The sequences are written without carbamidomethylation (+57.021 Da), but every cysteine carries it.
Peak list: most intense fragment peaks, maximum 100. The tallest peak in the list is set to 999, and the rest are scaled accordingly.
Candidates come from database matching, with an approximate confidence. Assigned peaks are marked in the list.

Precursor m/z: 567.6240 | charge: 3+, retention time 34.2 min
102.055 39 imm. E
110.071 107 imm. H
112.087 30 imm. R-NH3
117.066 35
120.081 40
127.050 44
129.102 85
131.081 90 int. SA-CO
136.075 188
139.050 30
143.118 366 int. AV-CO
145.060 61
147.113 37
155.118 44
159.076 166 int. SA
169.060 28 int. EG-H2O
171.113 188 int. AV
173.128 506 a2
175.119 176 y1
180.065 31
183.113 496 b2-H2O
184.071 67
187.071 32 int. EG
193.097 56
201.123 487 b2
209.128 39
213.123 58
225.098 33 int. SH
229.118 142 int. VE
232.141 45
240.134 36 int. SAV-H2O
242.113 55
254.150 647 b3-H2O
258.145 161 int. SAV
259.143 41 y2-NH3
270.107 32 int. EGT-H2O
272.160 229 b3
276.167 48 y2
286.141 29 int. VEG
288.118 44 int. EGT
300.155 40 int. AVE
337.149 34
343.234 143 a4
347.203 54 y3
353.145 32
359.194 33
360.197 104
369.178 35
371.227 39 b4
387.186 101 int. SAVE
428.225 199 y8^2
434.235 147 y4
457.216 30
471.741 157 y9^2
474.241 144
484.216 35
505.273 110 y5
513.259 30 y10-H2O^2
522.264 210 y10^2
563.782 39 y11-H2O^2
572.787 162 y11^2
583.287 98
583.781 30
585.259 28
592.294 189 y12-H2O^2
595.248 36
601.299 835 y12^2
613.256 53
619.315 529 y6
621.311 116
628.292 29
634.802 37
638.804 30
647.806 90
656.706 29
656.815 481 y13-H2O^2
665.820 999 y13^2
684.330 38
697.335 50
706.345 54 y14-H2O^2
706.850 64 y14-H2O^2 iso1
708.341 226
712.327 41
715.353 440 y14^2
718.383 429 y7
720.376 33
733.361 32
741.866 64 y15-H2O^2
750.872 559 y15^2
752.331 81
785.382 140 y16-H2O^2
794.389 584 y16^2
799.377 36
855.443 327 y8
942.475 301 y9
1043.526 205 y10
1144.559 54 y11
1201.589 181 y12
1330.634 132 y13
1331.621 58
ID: ISAVEGTTSHVNASATR
ID confidence: 0.99
Formula: C69H117N23O27
Matched intensity: 83%
Bond coverage: 16 of 16
Observed mass: 1699.850 Da
Residues whose order the peaks leave open: none

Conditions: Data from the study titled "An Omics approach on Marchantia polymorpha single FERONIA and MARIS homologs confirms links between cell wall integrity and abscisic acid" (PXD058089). The sample was obtained from Marchantia polymorpha. Experimental condition: run type: fraction series; material: thallus with rhizoids; pooled conditions: Tak-1, Tak-2, Mpfer-1, Mpmri-1; extract: strong cation exchange fractionation; fraction: SCX fraction 8. Peptides were produced with trypsin as the protease. Instrument: Q Exactive Plus; fragmentation: HCD.